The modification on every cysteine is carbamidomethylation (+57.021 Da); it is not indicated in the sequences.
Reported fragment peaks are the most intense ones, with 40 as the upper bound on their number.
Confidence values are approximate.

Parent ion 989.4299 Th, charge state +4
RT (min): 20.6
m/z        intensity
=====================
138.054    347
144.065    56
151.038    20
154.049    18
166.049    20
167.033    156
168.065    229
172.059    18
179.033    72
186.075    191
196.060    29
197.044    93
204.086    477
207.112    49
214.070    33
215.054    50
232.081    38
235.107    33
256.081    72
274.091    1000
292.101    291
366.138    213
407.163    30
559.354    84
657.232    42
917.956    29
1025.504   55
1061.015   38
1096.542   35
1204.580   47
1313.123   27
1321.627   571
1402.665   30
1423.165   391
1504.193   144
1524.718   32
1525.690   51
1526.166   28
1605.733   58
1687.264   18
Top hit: no confident match
Observed mass: 3953.690 Da

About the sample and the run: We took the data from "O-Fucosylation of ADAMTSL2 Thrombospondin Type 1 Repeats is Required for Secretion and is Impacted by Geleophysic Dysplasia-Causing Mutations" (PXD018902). Species: Mus musculus. Sample conditions: strain: HEK293T (expression host); material: purified recombinant ADAMTSL2-Myc-6xHis protein. Digestion of the proteins employed chymotrypsin. Instrument used: Q Exactive. Fragmentation used: HCD.